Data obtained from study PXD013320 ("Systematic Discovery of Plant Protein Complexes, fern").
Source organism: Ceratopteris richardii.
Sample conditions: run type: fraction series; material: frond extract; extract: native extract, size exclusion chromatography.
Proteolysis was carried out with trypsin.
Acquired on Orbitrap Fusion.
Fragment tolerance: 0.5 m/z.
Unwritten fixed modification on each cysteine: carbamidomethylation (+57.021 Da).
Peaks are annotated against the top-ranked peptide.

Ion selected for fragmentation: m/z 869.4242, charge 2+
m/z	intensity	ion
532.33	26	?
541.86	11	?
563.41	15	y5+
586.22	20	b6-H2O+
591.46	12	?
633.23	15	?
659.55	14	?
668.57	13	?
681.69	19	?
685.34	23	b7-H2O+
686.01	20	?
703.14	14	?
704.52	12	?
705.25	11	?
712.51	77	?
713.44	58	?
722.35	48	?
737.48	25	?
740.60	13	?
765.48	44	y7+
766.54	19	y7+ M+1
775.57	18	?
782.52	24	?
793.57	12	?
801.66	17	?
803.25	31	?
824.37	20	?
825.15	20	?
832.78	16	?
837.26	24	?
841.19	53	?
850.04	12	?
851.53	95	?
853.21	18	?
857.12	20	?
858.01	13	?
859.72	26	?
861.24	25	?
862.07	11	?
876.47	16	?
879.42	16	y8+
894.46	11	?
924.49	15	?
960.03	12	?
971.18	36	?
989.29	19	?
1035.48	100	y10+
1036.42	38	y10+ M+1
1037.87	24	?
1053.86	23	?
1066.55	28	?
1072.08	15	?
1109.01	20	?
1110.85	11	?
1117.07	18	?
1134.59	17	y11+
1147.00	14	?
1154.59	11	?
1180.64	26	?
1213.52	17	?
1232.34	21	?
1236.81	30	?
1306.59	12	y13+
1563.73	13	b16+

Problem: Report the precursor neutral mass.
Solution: Multiplying (m/z − 1.00728) by 2 gives a neutral mass of 1736.834 Da.

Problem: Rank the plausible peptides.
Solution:
- TQDSATVGVNSDGFIAR - 99%

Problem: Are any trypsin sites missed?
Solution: No missed sites.

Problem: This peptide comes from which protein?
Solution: Pectinesterase (KP509_16G044000, A0A8T2SYE1), residues 147 to 163.

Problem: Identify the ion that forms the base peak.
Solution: The peak at m/z 1035.48 is assigned to y10+, which represents the last 10 residues (GVNSDGFIAR), charge 1+.

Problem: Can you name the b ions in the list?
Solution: b16.